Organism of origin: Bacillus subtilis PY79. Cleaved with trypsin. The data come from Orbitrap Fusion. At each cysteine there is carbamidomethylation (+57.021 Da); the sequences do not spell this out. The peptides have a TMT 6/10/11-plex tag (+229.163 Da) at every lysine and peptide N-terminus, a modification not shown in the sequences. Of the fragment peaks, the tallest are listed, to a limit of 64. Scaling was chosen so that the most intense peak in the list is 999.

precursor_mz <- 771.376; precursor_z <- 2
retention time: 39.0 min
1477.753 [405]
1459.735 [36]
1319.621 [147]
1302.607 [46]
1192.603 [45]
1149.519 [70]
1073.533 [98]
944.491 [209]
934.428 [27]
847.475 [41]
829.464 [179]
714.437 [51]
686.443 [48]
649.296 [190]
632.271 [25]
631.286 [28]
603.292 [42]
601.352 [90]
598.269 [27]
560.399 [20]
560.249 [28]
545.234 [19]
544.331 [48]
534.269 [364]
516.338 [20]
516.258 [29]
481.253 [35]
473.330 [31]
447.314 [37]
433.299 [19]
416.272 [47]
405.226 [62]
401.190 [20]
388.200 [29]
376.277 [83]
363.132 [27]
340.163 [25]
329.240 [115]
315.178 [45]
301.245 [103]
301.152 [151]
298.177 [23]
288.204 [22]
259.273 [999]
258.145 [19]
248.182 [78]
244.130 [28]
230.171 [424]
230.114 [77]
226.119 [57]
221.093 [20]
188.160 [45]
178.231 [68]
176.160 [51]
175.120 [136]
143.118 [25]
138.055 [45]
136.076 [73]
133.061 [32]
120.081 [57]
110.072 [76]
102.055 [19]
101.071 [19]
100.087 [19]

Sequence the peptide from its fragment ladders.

Precursor record: m/z 771.376 | charge 2+ | neutral mass 1540.737 Da.

b-ion ladder, read starting at the N-terminus, from a single proton (1.007):
b1 329.240: +328.233 = V with the terminal +229.16
b2 416.272: +87.032 = S
b3 544.331: +128.059 = Q
b4 601.352: +57.021 = G
b5 714.437: +113.085 = L/I
b6 829.464: +115.027 = D
b7 944.491: +115.027 = perhaps D
b8 1073.533: +129.042 = E
End of the b ladder to MH+ - H2O: 450.20 = a gap that this step does not resolve

What the steps support is VSQGLD<115.027>E<450.20>; they leave the rest open. L = Leu or Ile.

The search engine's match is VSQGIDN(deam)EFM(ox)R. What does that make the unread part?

The gap of 115.027 is N(deam), calculated 115.027.
The gap of 450.20 is FM(ox)R, calculated 450.205.
The peptide's calculated mass is 1540.739 Da.

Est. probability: 99%
Labelled peaks: intact tag 230.171, y4-CH4SO 534.269, b7 944.491, y5-CH4SO 649.296, b6 829.464, y1 175.120, b1 329.240, a1 301.245, b8 1073.533, b4 601.352, y10-CH4SO 1149.519, y3-CH4SO 405.226, immonium F 120.081, b5 714.437, a5 686.443, b3 544.331, b2 416.272, y4 598.269, y8-CH4SO 934.428, a3 516.338, immonium E 102.055, immonium Q 101.071